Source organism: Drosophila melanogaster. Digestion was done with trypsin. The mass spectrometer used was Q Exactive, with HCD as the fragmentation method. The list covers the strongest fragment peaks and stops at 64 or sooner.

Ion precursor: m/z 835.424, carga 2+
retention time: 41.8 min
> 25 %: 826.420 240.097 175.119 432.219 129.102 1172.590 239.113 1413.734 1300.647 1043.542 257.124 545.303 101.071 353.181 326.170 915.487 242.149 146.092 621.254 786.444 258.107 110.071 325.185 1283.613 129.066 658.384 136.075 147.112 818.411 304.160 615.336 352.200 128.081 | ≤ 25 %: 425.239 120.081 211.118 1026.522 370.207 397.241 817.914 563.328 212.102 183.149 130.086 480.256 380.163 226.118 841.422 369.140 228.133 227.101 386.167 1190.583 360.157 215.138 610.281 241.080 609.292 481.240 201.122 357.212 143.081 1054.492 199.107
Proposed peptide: QQIQEQEQLIQER
Confidence: 0.90
Modifications: none
Elemental formula: C69H116N22O26
Intensity explained: 60%
Cleavages seen: 11 of 12
Taxon: Drosophila melanogaster
What each peak is: a1 (101.071) | y1 (175.119) | b2-H2O (239.113) | b2-NH3 (240.097) | internal-QI (242.149) | b2 (257.124) | internal-QE (258.107) | y2 (304.160) | b3-H2O (352.200) | b3-NH3 (353.181) | b3 (370.207) | internal-QEQ (386.167) | y3 (432.219) | b4-H2O (480.256) | b4-NH3 (481.240) | y4 (545.303) | b5-H2O (609.292) | b5-NH3 (610.281) | y5 (658.384) | y6 (786.444) | prec-H2O 2+ (826.420) | y7 (915.487) | y8-NH3 (1026.522) | y8 (1043.542) | y9 (1172.590) | y10-NH3 (1283.613) | y10 (1300.647) | y11 (1413.734)